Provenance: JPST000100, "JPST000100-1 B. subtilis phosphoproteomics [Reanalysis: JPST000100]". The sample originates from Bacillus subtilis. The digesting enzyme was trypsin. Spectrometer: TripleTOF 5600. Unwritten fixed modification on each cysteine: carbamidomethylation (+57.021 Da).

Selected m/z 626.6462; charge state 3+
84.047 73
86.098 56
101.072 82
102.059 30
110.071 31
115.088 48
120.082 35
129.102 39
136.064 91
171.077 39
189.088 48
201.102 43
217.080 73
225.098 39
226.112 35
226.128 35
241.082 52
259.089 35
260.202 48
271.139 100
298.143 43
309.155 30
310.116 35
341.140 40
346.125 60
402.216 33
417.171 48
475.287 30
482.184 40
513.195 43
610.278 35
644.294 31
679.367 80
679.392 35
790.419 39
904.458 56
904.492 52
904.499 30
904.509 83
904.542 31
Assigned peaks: 86.098 imm. L/I, 101.072 imm. Q, 115.088 a2, 120.082 imm. F, 129.102 y1-H2O, 260.202 y2, 271.139 b3, 346.125 int SEE, 475.287 y4, 679.367 y6, 790.419 y7-NH3, 904.492 y8
Proposed peptides:
1. AAQVSEEASTPQGFNTLK | 0.90
PTMs: none | Molecular formula: C80H128N22O30 | Monoisotopic mass: 1876.9167 Da | Precursor error: +0.1 ppm | Share of listed intensity explained: 35% | Bond coverage: 5 of 17 | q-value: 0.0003 | Protein's organism: Bacillus subtilis | Precursor neutral mass: 1876.917 Da | Order taken from the database: A1-Q3, V4-T10, P11-Q12, G13-F14, N15-T16, L17-K18